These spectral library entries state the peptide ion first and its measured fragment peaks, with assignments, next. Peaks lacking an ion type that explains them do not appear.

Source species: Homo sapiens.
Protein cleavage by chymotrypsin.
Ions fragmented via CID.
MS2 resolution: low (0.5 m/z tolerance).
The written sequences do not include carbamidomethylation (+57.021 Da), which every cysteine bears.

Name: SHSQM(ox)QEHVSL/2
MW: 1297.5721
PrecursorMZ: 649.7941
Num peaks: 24
225.1 19 b2
294.1 4 b3-H2O
437.3 30 y4-H2O
438.3 9 y4-H2O M+1
455.2 50 y4
456.2 13 y4 M+1
491.3 62 b8++
540.9 100 b9++
566.3 5 y5-H2O
569.3 4 b5-H2O
584.3 52 y5
585.2 5 y5 M+1
587.2 6 b5
641.0 82 precursor-H2O++
712.5 5 y6
844.4 8 b7
845.4 4 b7 M+1
859.4 4 y7
981.4 15 b8
982.4 5 b8 M+1
987.5 7 y8
1056.5 5 y9-H2O
1074.5 43 y9
1075.6 11 y9 M+1
Match probability: 0.99